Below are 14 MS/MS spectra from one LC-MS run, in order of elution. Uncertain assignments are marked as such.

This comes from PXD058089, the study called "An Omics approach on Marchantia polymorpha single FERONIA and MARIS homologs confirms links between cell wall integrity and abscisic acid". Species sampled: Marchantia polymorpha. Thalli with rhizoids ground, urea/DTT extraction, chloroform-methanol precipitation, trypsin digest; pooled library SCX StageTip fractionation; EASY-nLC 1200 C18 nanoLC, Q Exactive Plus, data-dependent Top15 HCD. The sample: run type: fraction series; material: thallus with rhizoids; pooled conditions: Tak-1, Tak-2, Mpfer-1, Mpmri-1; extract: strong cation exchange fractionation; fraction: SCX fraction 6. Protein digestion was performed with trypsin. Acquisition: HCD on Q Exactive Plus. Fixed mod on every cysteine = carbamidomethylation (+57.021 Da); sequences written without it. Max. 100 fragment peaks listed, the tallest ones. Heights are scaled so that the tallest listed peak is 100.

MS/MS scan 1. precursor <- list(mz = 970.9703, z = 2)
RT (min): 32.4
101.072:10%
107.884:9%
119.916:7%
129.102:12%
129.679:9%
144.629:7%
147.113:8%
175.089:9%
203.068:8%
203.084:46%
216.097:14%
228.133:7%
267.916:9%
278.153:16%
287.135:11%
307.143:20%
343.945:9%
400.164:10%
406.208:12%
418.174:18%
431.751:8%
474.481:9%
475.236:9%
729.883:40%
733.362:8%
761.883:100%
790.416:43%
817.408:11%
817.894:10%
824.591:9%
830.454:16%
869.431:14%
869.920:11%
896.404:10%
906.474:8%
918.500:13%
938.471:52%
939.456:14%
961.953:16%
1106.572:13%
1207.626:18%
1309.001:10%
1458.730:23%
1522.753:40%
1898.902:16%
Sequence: MASQPAM[Oxidation]TSTKPSTVQMK with an M+1 precursor
Match confidence: 98%
PTMs: oxidation on M7; Matched intensity: 69%; Bond coverage: 9 of 17
Fragment matches: imm Q at 101.072 | y1-H2O at 129.102 | y1 at 147.113 | a2 at 175.089 | b2 at 203.084 | int SQ at 216.097 | int VQ at 228.133 | y2 at 278.153 | int ASQ at 287.135 | b4-H2O at 400.164 | y3 at 406.208 | b4 at 418.174 | y14-CH4SO++ at 729.883 | y14++ at 761.883 | y7 at 790.416 | y15-NH3++ at 817.408 | y16++ at 869.431 | y8 at 918.500 | prec-CH4SO++ at 938.471 | prec-NH3++ at 961.953 | y10 at 1106.572 | y11 at 1207.626 | y14 at 1522.753

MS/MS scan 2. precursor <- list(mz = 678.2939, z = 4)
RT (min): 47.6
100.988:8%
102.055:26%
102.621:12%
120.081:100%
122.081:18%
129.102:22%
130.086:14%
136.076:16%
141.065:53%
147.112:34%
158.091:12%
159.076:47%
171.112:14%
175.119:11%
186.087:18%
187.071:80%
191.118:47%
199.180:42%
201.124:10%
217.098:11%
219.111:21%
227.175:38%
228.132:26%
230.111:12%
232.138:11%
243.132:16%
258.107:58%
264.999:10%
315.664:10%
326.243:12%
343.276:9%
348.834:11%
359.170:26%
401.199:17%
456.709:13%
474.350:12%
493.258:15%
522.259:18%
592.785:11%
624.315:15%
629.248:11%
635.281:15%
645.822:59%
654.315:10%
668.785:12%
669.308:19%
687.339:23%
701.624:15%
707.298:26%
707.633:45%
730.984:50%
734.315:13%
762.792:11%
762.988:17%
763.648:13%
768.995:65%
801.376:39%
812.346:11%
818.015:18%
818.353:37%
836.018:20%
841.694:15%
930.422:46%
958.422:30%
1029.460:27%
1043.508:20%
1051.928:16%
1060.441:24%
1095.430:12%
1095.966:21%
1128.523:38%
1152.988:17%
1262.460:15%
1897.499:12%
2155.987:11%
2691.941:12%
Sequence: ADAFNASESRDDEEELENGHSASTK with an M+1 precursor
Match confidence: 99%
PTMs: none; Matched intensity: 59%; Bond coverage: 13 of 24
Fragment matches: imm E at 102.055 | imm F at 120.081 | y1-H2O at 129.102 | y1-NH3 at 130.086 | y1 at 147.112 | int NA-CO at 158.091 | a2 at 159.076 | int NA at 186.087 | b2 at 187.071 | int AF-CO at 191.118 | int AF at 219.111 | a3 at 230.111 | int EL at 243.132 | b3 at 258.107 | y6++ at 315.664 | y8++ at 401.199 | y9-H2O++ at 456.709 | y5 at 493.258 | y10++ at 522.259 | y17+++ at 635.281 | y7 at 687.339 | y19+++ at 707.298 | y19+++ 13C at 707.633 | y20+++ at 730.984 | y21+++ at 768.995 | y8 at 801.376 | y22+++ at 818.015 | y22+++ 13C at 818.353 | y23+++ at 841.694 | y9 at 930.422 | y10 at 1043.508 | y19-NH3++ at 1051.928 | y19++ at 1060.441 | y20++ at 1095.966 | y21++ at 1152.988

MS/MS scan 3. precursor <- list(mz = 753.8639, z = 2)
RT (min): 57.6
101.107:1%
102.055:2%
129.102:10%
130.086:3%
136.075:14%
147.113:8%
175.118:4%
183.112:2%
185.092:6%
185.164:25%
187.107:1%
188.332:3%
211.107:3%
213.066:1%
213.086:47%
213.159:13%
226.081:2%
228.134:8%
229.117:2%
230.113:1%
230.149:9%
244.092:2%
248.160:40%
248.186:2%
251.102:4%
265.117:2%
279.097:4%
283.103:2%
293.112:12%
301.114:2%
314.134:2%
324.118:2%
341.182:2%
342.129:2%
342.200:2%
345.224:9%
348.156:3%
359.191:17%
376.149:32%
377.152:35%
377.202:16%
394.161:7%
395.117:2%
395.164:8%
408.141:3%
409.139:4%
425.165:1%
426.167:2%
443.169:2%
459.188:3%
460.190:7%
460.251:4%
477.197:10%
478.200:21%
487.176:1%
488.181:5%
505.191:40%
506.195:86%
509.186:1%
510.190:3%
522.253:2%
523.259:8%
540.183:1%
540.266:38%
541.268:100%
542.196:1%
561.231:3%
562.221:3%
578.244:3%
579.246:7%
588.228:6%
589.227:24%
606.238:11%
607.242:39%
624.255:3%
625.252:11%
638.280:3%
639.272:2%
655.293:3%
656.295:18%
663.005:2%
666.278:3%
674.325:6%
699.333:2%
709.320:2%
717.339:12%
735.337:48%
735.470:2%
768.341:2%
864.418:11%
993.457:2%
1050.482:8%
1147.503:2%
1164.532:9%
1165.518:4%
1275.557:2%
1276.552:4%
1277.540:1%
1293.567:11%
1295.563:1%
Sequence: LVENGEFQEDGIR with an M+1 precursor
Match confidence: 90%
PTMs: none; Matched intensity: 11%; Bond coverage: 8 of 12; Protein match: 5-oxoprolinase (AXG93_4666s1210, A0A176W262); Location: 889-901; Taxon: Marchantia polymorpha
Fragment matches: imm E at 102.055 | y1 at 175.118 | a2 at 185.164 | b2 at 213.159 | b3 at 342.200 | y3 at 345.224 | y4 at 460.251 | y11-H2O++ at 638.280 | y6-H2O at 699.333 | y7 at 864.418 | y8 at 993.457 | y9 at 1050.482 | y10-NH3 at 1147.503 | y10 at 1164.532 | y11-H2O at 1275.557 | y11-NH3 at 1276.552 | y11 at 1293.567

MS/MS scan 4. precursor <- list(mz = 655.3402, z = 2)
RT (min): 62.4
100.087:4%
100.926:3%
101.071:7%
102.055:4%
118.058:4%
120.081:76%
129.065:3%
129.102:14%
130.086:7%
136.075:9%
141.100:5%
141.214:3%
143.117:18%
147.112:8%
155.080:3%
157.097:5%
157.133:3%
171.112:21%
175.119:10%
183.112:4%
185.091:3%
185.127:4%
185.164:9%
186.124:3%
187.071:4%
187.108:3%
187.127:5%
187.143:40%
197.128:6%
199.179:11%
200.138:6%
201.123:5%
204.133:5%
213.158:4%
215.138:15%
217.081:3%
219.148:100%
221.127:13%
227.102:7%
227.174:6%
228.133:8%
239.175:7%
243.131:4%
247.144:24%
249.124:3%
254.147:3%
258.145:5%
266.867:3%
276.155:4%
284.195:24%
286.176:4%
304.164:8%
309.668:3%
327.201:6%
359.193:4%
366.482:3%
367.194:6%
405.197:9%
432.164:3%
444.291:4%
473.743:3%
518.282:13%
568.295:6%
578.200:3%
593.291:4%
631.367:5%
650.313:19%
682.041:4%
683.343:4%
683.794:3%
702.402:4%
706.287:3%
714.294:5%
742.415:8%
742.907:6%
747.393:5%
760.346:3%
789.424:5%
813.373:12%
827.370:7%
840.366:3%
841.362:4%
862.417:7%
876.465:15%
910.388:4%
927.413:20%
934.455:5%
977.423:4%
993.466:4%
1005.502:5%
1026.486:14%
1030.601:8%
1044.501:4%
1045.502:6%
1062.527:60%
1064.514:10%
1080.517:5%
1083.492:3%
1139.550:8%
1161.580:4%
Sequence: VALVNYGPQ[Deamidated]YGK
Match confidence: 98%
PTMs: deamidation on Q9; Matched intensity: 21%; Bond coverage: 9 of 11; Protein match: Large ribosomal subunit protein eL14 domain-containing protein (AXG93_1333s1040, A0A176WRL1); Location: 12-23; Taxon: Marchantia polymorpha
Fragment matches: y1-H2O at 129.102 | y1-NH3 at 130.086 | imm Y at 136.075 | a2 at 143.117 | y1 at 147.112 | b2 at 171.112 | y2-H2O at 186.124 | y2-NH3 at 187.108 | y2 at 204.133 | b3 at 284.195 | y3 at 367.194 | y5 at 593.291 | y6 at 650.313 | y7 at 813.373 | y8-NH3 at 910.388 | y8 at 927.413 | y9 at 1026.486

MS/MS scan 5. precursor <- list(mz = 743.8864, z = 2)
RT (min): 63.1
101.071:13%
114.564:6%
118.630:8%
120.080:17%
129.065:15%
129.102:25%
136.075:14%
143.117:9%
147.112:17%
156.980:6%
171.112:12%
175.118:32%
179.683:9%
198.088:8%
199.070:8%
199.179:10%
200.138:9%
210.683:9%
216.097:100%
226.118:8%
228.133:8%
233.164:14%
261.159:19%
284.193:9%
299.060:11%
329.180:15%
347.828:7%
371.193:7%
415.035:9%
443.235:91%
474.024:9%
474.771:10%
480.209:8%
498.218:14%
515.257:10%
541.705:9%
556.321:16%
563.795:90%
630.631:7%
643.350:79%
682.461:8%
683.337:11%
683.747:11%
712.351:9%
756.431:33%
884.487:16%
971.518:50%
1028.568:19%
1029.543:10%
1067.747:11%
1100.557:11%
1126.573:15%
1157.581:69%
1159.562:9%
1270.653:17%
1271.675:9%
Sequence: TNIGESQISLPNGR with an M+1 precursor
Match confidence: 99%
PTMs: none; Matched intensity: 56%; Bond coverage: 10 of 13
Fragment matches: imm Q at 101.071 | int IG-CO at 143.117 | int IG at 171.112 | y1 at 175.118 | b2-H2O at 198.088 | b2-NH3 at 199.070 | int NI-CO at 200.138 | b2 at 216.097 | int NI at 228.133 | b3 at 329.180 | y4 at 443.235 | b5-NH3 at 498.218 | y5 at 556.321 | y6 at 643.350 | y7 at 756.431 | y8 at 884.487 | y9 at 971.518 | y10 at 1100.557 | y11 at 1157.581 | y12 at 1270.653

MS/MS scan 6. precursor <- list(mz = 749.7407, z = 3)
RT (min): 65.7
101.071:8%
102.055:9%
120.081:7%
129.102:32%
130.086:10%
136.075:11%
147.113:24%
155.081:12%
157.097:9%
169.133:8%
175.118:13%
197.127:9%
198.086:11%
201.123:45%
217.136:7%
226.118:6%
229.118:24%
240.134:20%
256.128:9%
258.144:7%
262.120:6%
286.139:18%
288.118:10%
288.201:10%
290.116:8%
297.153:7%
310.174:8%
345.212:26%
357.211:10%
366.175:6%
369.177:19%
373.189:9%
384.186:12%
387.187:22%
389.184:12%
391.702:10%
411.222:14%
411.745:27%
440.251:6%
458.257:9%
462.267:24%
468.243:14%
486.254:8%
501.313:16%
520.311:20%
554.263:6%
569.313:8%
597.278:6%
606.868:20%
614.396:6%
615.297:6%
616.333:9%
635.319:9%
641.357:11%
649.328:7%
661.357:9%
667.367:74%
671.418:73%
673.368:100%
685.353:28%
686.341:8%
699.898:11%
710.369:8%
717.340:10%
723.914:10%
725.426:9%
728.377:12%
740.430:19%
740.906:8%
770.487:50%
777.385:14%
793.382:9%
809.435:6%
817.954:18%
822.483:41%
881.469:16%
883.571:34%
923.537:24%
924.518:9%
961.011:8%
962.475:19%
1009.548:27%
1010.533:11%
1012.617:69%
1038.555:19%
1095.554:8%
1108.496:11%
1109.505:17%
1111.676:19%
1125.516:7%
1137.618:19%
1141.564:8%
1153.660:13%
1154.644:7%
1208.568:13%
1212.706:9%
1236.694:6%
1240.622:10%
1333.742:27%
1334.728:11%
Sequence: VEPGTQSTLPVVDTPPRPVEK with an M+1 precursor
Match confidence: 99%
PTMs: none; Matched intensity: 40%; Bond coverage: 12 of 20
Fragment matches: imm Q at 101.071 | imm E at 102.055 | y1-H2O at 129.102 | y1-NH3 at 130.086 | y1 at 147.113 | a2 at 201.123 | b2 at 229.118 | int PGT at 256.128 | y2-H2O at 258.144 | y3-H2O at 357.211 | int PGTQ at 384.186 | int PVVD at 411.222 | y7++ at 411.745 | y8++ at 462.267 | y10++ at 569.313 | y12++ at 667.367 | y19+++ at 673.368 | y13++ at 723.914 | y6 at 725.426 | y15-NH3++ at 809.435 | y15++ at 817.954 | y7 at 822.483 | y8 at 923.537 | y18++ at 961.011 | y19++ at 1009.548 | y9 at 1038.555 | y10 at 1137.618 | y11 at 1236.694 | y12 at 1333.742

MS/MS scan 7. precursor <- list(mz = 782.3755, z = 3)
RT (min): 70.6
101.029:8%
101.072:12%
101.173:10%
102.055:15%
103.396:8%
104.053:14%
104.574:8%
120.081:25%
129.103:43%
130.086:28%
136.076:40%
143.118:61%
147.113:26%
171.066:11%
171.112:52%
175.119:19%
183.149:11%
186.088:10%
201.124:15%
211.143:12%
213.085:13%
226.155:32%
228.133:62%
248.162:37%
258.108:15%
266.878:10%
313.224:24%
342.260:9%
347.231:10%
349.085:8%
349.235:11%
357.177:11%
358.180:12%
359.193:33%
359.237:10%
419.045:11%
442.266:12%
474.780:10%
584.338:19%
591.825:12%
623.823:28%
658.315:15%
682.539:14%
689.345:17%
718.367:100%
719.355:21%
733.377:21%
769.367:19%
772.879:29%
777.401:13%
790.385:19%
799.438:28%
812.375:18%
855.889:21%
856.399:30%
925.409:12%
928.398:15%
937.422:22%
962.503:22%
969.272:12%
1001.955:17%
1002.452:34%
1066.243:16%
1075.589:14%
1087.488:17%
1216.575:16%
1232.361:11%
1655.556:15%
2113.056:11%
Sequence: GLGLEYSSSGSDDLYGGTPKPDK with an M+2 precursor
Match confidence: 99%
PTMs: none; Matched intensity: 39%; Bond coverage: 12 of 22
Fragment matches: imm E at 102.055 | y1-H2O at 129.103 | y1-NH3 at 130.086 | imm Y at 136.076 | a2 at 143.118 | y1 at 147.113 | b2 at 171.112 | b3 at 228.133 | y3 at 359.193 | y5 at 584.338 | y8 at 799.438 | y16++ at 812.375 | y17++ at 855.889 | y18++ at 937.422 | y9 at 962.503 | y19++ at 1001.955 | y19++ 13C at 1002.452 | y10 at 1075.589

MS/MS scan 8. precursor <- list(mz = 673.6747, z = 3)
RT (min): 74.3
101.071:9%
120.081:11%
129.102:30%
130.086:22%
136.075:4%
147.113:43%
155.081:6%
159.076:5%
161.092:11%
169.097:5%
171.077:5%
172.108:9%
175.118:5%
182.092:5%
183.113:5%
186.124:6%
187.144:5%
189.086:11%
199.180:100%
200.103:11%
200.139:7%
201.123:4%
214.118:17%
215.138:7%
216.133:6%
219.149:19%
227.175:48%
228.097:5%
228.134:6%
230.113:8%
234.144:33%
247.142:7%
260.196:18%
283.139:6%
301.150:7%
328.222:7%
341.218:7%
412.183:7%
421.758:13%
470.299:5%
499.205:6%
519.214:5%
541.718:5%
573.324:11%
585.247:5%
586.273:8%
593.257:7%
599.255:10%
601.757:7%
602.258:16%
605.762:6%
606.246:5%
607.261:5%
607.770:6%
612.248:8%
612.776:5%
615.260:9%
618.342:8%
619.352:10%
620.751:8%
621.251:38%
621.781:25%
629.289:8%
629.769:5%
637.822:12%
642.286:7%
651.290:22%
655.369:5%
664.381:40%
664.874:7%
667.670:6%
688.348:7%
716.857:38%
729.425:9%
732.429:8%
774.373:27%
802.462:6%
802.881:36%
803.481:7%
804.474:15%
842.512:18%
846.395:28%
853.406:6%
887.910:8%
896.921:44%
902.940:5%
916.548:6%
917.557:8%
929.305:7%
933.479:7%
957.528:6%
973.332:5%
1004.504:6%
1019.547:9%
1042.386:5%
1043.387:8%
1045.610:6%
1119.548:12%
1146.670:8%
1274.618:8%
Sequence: LLTSGN[Deamidated]GTGMEDIRPLESK
Match confidence: 99%
PTMs: deamidation on N6; Matched intensity: 48%; Bond coverage: 13 of 18; Protein match: ZF-HD dimerization-type domain-containing protein (AXG93_669s1030, A0A176WCI8); Location: 29-47; Taxon: Marchantia polymorpha
Fragment matches: y1-H2O at 129.102 | y1-NH3 at 130.086 | y1 at 147.113 | int GT at 159.076 | int TS-CO at 161.092 | int TS-H2O at 171.077 | int LT-CO at 187.144 | int TS at 189.086 | a2 at 199.180 | int LT at 215.138 | y2-H2O at 216.133 | b2 at 227.175 | y2 at 234.144 | b3 at 328.222 | y7++ at 421.758 | y5 at 573.324 | y11++ at 637.822 | prec-H2O+++ at 667.670 | y12++ at 688.348 | y13++ at 716.857 | y6 at 729.425 | y14++ at 774.373 | y15++ at 802.881 | y7 at 842.512 | y16++ at 846.395 | y17-H2O++ at 887.910 | y17++ at 896.921 | y8 at 957.528

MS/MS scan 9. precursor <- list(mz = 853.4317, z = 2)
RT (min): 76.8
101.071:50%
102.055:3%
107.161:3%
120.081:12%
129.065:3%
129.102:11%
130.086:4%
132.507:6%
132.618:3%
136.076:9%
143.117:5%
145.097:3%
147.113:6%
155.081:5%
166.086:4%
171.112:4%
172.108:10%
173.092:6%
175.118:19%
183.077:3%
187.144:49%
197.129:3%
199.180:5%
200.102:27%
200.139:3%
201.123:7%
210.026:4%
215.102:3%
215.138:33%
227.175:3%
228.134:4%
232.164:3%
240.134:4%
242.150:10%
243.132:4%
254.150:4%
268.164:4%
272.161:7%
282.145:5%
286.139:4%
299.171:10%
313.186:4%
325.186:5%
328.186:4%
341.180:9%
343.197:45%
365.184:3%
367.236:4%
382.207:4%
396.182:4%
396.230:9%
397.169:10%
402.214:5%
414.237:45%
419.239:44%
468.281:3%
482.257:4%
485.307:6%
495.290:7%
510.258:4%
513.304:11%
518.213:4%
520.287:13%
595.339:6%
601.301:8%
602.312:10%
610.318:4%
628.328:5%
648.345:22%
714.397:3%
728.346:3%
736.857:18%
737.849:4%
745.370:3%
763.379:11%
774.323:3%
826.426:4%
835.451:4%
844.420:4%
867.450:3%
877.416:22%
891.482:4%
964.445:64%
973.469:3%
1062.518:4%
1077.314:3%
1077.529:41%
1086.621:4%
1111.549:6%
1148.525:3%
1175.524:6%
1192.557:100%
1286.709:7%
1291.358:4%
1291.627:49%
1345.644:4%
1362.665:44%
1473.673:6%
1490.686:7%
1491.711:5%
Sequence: TLQAVDLSNDQTPFR with an M+1 precursor
Match confidence: 99%
PTMs: none; Matched intensity: 73%; Bond coverage: 11 of 14
Fragment matches: imm Q at 101.071 | imm F at 120.081 | int AV-CO at 143.117 | int AV at 171.112 | int QA-CO at 172.108 | y1 at 175.118 | a2 at 187.144 | b2-H2O at 197.129 | int QA at 200.102 | int LS at 201.123 | int VD at 215.102 | b2 at 215.138 | int LQ at 242.150 | int AVD at 286.139 | int QAV at 299.171 | int LQA at 313.186 | b3-H2O at 325.186 | int VDL at 328.186 | b3 at 343.197 | y3-NH3 at 402.214 | b4 at 414.237 | y3 at 419.239 | a5 at 485.307 | b5-H2O at 495.290 | b5 at 513.304 | y4 at 520.287 | b6-H2O at 610.318 | b6 at 628.328 | y5 at 648.345 | y13-H2O++ at 736.857 | prec-NH3++ at 844.420 | y7 at 877.416 | y8 at 964.445 | y9 at 1077.529 | y10-NH3 at 1175.524 | y10 at 1192.557 | y11 at 1291.627 | y12-NH3 at 1345.644 | y12 at 1362.665

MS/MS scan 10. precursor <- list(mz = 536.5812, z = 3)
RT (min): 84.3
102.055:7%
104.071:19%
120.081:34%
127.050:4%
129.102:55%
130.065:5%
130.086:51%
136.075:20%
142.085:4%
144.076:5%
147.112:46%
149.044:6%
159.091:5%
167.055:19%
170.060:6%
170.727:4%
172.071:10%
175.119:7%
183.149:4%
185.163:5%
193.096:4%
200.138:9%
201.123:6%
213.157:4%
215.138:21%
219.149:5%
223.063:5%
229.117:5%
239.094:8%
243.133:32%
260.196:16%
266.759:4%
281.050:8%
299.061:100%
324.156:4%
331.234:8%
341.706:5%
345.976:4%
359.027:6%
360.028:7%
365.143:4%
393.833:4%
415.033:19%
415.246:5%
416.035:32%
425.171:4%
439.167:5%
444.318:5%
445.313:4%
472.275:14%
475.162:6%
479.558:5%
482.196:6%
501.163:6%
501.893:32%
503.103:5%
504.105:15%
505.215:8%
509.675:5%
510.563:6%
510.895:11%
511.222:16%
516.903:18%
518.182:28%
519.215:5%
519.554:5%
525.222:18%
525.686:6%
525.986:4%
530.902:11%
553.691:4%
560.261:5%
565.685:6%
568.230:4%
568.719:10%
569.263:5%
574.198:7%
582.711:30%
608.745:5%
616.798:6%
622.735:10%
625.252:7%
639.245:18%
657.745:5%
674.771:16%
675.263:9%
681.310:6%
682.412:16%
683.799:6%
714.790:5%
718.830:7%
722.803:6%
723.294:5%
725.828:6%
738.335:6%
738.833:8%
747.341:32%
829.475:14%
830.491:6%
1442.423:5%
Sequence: NGGEIYTFDELALK with a calcium ion in place of two protons (+37.947 Da); the site is not settled
Match confidence: 90%
Fragment matches: imm E at 102.055 | imm F at 120.081 | y1-H2O at 129.102 | y1-NH3 at 130.086 | imm Y at 136.075 | a2 at 144.076 | y1 at 147.112 | b2 at 172.071 | y2 at 260.196 | y3 at 331.234 | y4 at 444.318 | y12+++ at 479.558 | prec-NH3+++ at 530.902 | y9++ at 569.263 | y10-H2O++ at 616.798 | y11-H2O++ at 681.310 | y12++ at 718.830 | y13-H2O++ at 738.335 | y13-NH3++ at 738.833 | y13++ at 747.341

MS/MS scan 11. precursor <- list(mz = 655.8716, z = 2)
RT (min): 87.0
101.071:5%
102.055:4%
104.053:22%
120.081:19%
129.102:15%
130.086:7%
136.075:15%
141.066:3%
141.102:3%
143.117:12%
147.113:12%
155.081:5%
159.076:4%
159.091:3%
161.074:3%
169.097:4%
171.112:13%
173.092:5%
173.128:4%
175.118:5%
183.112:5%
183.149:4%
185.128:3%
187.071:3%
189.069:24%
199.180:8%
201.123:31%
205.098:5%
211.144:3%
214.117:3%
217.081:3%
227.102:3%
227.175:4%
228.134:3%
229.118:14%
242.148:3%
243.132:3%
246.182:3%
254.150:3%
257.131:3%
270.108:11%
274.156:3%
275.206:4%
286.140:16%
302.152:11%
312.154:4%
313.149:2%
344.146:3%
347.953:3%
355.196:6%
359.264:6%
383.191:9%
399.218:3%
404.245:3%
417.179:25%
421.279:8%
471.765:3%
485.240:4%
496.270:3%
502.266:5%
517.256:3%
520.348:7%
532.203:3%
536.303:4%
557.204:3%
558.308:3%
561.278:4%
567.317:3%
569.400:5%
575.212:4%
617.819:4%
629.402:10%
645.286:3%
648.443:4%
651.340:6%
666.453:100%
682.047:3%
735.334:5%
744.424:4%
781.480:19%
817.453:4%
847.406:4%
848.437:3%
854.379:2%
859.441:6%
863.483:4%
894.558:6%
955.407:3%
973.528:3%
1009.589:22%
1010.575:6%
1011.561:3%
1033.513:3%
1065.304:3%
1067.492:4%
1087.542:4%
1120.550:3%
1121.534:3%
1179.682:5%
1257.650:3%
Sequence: MGIDIDPPILVK
Match confidence: 99%
PTMs: none; Matched intensity: 45%; Bond coverage: 9 of 11; Protein match: Large ribosomal subunit protein uL11c (AXG93_2035s1510, A0A176VQ30); Location: 213-224; Taxon: Marchantia polymorpha
Fragment matches: imm M at 104.053 | y1-H2O at 129.102 | y1-NH3 at 130.086 | y1 at 147.113 | a2 at 161.074 | b2 at 189.069 | y2 at 246.182 | a3 at 274.156 | int GID at 286.140 | b3 at 302.152 | int DID at 344.146 | y3 at 359.264 | b4 at 417.179 | int PPIL at 421.279 | int PPILV at 520.348 | y5 at 569.400 | b6 at 645.286 | y6 at 666.453 | y7 at 781.480 | y8 at 894.558 | y9 at 1009.589

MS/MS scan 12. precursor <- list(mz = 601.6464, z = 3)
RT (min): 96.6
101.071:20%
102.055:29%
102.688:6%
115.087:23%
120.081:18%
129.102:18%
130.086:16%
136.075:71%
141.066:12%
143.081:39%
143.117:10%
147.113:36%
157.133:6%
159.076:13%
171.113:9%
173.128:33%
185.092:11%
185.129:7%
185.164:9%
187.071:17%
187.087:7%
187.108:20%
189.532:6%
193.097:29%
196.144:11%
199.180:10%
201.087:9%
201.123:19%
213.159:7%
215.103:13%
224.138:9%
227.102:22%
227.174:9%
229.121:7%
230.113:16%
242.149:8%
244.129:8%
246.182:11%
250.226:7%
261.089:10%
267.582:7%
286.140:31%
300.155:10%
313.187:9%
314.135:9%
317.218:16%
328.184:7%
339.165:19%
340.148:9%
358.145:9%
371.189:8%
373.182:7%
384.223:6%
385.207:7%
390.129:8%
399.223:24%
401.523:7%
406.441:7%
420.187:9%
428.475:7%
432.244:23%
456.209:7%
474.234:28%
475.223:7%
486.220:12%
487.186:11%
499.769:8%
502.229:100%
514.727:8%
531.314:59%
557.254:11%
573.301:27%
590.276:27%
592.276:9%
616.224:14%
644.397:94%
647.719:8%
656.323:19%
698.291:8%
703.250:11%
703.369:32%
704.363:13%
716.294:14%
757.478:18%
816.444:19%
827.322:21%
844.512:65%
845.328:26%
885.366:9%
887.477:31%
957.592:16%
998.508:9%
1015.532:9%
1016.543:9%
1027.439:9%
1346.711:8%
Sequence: AASPEMEEISLLVDAVK with an M+1 precursor
Match confidence: 99%
PTMs: none; Matched intensity: 41%; Bond coverage: 13 of 16; Protein match: G domain-containing protein (AXG93_509s1460, A0A176WAI1); Location: 485-501; Taxon: Marchantia polymorpha
Fragment matches: imm E at 102.055 | a2 at 115.087 | y1-H2O at 129.102 | y1-NH3 at 130.086 | b2 at 143.081 | y1 at 147.113 | b3 at 230.113 | y2 at 246.182 | int VDA at 286.140 | int SPE at 314.135 | y3 at 317.218 | int LVD at 328.184 | int PEM at 358.145 | int VDAV at 385.207 | int LVDA at 399.223 | y4 at 432.244 | b5 at 456.209 | int PEME at 487.186 | y5 at 531.314 | int PEMEE at 616.224 | y6 at 644.397 | b7 at 716.294 | y7 at 757.478 | b8-H2O at 827.322 | y8 at 844.512 | b8 at 845.328 | y9 at 957.592 | b10-H2O at 1027.439 | y12 at 1346.711

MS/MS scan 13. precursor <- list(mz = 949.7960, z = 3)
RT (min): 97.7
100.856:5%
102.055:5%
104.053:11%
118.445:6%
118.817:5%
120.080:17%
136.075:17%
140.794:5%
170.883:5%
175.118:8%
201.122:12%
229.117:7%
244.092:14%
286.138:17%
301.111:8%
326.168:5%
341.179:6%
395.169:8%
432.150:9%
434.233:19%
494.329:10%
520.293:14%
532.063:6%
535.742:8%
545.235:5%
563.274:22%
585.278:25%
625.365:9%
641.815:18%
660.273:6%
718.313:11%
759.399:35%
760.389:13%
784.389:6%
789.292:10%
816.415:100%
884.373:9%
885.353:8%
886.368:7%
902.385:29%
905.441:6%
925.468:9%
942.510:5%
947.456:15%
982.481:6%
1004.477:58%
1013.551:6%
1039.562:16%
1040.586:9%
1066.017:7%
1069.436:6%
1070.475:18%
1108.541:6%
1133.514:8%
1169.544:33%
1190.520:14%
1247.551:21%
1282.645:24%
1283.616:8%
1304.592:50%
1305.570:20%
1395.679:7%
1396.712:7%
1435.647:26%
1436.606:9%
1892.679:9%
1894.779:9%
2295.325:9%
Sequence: DLGMNEELPAVLLM[Oxidation]GGGEGMGPVESTAR with an M+1 precursor
Match confidence: 90%
PTMs: oxidation on M14; Matched intensity: 55%; Bond coverage: 15 of 27; Protein match: monogalactosyldiacylglycerol synthase (AXG93_3217s1070, A0A176VXL3); Location: 372-399; Taxon: Marchantia polymorpha
Fragment matches: imm E at 102.055 | imm M at 104.053 | y1 at 175.118 | a2 at 201.122 | b2 at 229.117 | int NE at 244.092 | b3 at 286.138 | int GGGE at 301.111 | int PVE at 326.168 | int GMNE at 432.150 | y4 at 434.233 | int PAVLL at 494.329 | y5 at 563.274 | y7 at 759.399 | y8 at 816.415 | b8-H2O at 884.373 | b8-NH3 at 885.353 | b8 at 902.385 | y9 at 947.456 | y10 at 1004.477 | b10 at 1070.475 | y11 at 1133.514 | b11 at 1169.544 | y13 at 1247.551 | y14 at 1304.592

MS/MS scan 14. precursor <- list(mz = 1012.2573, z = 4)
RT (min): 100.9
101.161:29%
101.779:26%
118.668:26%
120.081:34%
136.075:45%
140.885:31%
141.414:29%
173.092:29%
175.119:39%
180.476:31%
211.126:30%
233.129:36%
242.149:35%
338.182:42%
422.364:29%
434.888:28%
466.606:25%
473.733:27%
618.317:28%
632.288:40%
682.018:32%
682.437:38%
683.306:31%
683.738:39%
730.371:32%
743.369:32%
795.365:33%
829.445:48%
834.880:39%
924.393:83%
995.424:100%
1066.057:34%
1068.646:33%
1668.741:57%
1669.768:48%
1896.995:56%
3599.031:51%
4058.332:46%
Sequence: GALEYTIVVAETANSPATLQYLAPYTGAALAEYFM[Oxidation]YR with an M+1 precursor
Match confidence: 55%
Fragment matches: imm F at 120.081 | imm Y at 136.075 | int TA at 173.092 | y1 at 175.119 | b3 at 242.149 | y2 at 338.182 | y4 at 632.288 | b7-H2O at 730.371 | y5 at 795.365 | b8-H2O at 829.445 | y14++ at 834.880 | y6 at 924.393 | y7 at 995.424 | y14 at 1668.741